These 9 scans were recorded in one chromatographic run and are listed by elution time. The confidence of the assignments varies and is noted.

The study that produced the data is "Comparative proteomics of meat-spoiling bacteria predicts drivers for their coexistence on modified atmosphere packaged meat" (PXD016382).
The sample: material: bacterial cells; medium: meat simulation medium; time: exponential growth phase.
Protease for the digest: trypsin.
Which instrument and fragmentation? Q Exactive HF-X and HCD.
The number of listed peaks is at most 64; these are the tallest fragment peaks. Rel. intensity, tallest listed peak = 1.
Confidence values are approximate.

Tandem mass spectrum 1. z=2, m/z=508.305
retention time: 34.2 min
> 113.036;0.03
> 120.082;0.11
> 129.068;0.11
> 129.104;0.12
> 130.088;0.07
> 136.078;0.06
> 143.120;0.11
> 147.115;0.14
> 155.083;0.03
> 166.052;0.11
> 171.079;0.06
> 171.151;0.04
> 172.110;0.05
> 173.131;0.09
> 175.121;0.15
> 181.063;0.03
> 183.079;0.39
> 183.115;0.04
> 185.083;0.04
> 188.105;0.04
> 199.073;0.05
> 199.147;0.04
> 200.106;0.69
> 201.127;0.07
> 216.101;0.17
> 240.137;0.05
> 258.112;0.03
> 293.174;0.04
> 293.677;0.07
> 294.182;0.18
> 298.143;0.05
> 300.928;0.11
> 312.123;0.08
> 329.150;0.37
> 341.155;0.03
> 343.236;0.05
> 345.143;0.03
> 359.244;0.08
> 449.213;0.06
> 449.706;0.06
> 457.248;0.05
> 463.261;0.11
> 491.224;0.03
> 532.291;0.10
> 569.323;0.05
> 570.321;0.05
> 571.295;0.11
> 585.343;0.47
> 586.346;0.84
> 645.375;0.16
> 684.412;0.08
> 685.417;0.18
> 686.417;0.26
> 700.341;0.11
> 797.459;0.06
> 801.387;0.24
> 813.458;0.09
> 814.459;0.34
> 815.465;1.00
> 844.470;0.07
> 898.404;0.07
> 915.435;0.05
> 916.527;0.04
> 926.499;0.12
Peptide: not identified

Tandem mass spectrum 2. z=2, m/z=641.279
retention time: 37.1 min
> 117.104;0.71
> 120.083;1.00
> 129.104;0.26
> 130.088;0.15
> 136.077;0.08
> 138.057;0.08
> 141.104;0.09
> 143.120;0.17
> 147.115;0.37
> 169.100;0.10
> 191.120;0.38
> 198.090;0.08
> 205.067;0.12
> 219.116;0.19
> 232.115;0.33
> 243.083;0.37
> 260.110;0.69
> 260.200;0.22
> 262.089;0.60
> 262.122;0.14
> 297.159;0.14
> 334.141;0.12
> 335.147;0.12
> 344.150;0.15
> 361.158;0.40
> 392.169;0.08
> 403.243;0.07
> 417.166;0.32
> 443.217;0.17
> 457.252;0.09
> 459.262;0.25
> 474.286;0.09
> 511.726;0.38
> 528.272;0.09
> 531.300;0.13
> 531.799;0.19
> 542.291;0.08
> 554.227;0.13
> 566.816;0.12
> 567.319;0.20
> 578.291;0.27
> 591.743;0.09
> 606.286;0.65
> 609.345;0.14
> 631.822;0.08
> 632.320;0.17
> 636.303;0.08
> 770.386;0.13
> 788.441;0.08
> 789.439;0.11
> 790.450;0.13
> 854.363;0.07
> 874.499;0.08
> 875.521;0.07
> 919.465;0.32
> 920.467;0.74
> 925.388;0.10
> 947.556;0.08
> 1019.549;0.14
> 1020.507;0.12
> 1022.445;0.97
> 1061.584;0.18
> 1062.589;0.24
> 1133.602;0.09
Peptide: no confident match

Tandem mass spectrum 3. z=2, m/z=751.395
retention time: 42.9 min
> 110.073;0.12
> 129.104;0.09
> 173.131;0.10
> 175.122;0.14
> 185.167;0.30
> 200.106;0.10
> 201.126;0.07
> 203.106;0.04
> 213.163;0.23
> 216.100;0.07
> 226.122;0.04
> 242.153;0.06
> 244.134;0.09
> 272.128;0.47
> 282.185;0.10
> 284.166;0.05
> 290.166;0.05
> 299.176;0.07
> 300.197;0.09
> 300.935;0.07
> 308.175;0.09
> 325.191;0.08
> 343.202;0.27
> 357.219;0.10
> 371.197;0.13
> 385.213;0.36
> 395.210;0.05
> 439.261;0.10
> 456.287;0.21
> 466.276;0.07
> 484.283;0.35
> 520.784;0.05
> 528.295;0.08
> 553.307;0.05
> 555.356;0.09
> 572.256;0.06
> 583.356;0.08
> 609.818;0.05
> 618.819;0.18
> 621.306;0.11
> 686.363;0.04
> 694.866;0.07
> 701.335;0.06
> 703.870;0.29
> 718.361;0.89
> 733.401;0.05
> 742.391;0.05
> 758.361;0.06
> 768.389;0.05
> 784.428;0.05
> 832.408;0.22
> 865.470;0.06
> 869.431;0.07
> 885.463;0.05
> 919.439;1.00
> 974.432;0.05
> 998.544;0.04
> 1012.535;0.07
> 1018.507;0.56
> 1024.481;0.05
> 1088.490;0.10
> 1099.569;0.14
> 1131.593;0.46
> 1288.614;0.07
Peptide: unidentified

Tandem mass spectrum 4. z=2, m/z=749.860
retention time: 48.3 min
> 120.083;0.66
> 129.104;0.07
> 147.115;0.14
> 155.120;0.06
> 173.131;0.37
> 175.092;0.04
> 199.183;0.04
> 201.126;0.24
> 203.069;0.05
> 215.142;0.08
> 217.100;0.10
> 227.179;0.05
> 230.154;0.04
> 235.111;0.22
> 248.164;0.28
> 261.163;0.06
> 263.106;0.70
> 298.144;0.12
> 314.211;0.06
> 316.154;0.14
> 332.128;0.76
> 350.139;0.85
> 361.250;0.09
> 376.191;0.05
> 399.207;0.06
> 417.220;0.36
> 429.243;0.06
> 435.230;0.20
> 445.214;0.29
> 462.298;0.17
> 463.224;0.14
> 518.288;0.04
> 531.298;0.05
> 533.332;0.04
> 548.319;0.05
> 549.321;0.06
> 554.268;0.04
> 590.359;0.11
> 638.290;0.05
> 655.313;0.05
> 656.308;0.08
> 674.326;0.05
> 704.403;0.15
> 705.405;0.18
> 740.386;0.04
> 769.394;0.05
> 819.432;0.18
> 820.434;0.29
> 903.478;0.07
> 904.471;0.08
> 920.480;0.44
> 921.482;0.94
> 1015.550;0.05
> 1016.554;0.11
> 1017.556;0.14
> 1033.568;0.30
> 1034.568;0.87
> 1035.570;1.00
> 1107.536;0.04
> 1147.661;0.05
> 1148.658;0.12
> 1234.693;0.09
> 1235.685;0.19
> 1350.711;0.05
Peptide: no confident match

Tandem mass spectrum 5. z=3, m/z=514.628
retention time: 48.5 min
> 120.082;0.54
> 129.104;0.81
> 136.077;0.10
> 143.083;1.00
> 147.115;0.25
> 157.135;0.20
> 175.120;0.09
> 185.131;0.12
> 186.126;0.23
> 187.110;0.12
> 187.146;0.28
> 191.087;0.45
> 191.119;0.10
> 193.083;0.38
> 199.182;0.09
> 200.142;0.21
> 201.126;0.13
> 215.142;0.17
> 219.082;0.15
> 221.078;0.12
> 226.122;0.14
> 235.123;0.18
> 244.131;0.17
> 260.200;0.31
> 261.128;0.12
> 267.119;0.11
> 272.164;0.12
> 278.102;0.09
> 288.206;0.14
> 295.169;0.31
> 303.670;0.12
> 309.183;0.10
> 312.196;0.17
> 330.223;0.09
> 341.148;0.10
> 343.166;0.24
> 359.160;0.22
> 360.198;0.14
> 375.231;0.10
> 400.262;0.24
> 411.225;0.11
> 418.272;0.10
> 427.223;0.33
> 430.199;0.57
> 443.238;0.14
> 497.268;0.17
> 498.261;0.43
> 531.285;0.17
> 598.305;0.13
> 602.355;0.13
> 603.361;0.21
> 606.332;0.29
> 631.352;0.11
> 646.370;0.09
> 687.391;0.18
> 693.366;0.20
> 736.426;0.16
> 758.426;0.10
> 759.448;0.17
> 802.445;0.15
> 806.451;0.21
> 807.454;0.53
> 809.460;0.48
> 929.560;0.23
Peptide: LAPHAVFLSPNFTK
Assignment confidence: likely
Explained peaks:
- immonium F, 120.082
- y1-H2O, 129.104
- y1, 147.115
- a2, 157.135
- b2, 185.131
- y5++, 303.670
- y5, 606.332
- y6, 693.366
- b7, 736.426
- y7, 806.451

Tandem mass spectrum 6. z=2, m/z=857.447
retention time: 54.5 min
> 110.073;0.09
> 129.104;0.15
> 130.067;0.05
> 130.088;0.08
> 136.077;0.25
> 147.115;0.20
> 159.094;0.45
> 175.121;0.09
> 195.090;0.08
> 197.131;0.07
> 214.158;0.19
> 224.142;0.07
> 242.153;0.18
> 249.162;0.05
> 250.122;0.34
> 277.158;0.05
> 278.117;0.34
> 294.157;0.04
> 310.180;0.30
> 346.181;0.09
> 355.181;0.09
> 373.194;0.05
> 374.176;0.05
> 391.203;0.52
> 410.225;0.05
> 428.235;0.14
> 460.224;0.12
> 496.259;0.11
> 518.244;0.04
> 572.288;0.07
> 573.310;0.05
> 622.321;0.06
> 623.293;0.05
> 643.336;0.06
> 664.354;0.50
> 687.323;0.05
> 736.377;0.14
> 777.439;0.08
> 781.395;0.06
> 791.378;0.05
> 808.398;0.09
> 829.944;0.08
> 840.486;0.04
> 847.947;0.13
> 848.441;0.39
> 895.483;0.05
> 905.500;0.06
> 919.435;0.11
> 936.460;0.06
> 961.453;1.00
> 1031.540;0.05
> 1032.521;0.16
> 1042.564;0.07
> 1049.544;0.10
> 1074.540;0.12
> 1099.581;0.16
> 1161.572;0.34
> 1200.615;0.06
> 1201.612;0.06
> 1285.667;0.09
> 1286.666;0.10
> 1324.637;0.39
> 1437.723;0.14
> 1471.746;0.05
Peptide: unassigned

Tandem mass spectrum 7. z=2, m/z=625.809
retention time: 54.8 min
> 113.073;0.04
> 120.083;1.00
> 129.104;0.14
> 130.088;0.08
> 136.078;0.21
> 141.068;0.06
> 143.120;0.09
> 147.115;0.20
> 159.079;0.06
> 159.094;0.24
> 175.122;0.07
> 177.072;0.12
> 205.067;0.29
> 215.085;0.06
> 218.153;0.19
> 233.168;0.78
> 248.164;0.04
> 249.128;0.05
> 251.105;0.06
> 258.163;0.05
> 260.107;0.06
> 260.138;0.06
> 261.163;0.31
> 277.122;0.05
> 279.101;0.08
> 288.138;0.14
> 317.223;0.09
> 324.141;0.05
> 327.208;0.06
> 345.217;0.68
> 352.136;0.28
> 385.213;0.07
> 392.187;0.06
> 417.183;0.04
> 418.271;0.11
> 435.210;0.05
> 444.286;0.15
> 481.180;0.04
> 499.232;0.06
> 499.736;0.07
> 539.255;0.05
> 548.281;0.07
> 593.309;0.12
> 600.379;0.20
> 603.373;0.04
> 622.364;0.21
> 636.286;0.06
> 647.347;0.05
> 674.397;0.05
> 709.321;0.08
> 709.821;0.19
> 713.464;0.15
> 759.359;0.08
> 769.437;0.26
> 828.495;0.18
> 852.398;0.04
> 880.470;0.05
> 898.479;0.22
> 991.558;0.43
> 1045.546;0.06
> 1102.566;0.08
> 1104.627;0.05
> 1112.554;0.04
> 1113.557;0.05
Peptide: none found

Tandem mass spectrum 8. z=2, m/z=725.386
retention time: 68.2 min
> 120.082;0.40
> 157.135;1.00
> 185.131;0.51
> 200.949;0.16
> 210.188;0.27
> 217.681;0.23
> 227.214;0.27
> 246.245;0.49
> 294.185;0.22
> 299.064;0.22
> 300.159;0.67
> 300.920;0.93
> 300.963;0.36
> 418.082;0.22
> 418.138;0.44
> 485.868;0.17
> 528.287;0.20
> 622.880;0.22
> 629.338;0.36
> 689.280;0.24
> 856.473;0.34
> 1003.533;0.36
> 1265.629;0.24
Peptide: ALDFFNITAYFK
Assignment confidence: near certain
Modifications: none
Taxon: Leuconostoc gasicomitatum
Explained peaks:
- immonium F, 120.082
- a2, 157.135
- b2, 185.131
- y2, 294.185
- b3, 300.159
- y4, 528.287
- y5, 629.338
- y7, 856.473
- y8, 1003.533
- y10, 1265.629

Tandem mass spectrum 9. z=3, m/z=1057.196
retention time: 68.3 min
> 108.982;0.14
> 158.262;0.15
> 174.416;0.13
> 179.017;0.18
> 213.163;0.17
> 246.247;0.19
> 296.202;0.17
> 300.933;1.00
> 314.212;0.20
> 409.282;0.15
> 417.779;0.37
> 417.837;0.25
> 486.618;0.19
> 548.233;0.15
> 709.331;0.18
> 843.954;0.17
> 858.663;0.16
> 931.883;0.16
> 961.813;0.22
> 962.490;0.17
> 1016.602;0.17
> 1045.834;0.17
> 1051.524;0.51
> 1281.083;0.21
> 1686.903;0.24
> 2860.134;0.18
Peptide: unassigned